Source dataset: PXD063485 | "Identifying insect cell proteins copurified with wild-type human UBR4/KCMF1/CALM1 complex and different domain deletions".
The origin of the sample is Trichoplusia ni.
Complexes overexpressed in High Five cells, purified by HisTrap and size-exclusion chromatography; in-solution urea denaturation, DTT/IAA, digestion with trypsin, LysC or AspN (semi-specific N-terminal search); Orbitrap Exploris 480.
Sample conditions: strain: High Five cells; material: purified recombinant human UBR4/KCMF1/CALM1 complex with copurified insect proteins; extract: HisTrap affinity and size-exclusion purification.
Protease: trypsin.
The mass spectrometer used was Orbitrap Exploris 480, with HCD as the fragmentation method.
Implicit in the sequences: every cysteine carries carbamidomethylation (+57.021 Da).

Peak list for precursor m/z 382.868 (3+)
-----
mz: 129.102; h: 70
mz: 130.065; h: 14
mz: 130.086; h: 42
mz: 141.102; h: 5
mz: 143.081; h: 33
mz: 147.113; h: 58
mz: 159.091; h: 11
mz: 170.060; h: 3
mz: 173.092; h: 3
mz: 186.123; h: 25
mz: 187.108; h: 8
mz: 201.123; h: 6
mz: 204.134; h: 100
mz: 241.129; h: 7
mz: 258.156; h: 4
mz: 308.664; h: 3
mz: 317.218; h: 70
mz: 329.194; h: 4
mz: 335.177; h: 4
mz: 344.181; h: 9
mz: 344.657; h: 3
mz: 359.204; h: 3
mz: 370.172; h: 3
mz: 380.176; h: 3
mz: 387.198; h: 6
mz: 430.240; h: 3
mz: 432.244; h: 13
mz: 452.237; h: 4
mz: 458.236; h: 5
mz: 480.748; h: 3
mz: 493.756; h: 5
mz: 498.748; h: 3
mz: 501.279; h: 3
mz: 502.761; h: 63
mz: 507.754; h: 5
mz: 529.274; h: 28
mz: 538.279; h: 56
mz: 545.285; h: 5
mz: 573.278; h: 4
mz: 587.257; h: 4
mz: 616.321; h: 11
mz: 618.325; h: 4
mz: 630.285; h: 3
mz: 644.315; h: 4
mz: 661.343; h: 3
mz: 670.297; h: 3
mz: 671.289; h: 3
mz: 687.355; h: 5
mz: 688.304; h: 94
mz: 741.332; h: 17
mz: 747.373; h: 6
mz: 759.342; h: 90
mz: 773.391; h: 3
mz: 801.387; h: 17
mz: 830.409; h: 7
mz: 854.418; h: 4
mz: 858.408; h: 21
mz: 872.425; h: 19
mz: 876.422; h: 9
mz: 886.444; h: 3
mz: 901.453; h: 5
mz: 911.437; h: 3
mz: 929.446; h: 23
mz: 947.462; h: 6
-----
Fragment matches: 147.113 y1 | 204.134 y2 | 317.218 y3 | 432.244 y4 | 618.325 y5 | 747.373 y6 | 452.237 y7++ | 502.761 y8++ | 538.279 y9++ | 143.081 b2 | 529.274 b5 | 129.102 y1-H2O | 130.086 y1-NH3 | 186.123 y2-H2O | 187.108 y2-NH3 | 886.444 y7-NH3 | 493.756 y8-H2O++ | 501.279 a5 | 173.092 int. AT | 258.156 int. TR | 329.194 int. ATR | 387.198 int. TRE | 458.236 int. ATRE | 573.278 int. TREW | 587.257 int. REWD | 159.091 imm. W
Top hit: AATREWDLGK [near certain, 99%]
Elemental formula: C50H79N15O16
Monoisotopic mass: 1145.5829 Da
Backbone bonds with an ion: 9 of 9
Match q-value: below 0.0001
Source protein: Venom dipeptidyl peptidase 4 (LOC113501552, A0A7E5WD01)
Precursor neutral mass: 1145.582 Da